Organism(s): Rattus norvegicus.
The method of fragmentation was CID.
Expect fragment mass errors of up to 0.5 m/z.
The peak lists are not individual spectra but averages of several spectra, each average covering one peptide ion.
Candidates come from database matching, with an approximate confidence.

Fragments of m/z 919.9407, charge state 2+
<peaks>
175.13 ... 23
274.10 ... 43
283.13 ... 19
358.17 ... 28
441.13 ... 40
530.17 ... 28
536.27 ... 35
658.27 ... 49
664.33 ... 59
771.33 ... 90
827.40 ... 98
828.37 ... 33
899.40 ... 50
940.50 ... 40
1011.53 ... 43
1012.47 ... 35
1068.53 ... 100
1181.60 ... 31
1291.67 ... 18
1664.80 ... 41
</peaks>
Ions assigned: 1068.53 [y9], 827.40 [y6], 771.33 [b7], 664.33 [y5], 899.40 [b9], 658.27 [b6], 274.10 [y2], 1011.53 [y8], 1664.80 [b15], 940.50 [y7], 536.27 [y4], 1181.60 [y10], 530.17 [b5], 358.17 [b3], 175.13 [y1], 1291.67 [y11-18]
Sequence: C[+39.9949]ITGDQLGALYQDFVR, 99%
Theoretical neutral mass: 1837.8669 Da; Matched intensity: 86%; Source protein: Gamma-enolase (Eno2, P07323); Location: 270-285; Residues whose order the peaks leave open: C1-T3, G4-D5, D13-F14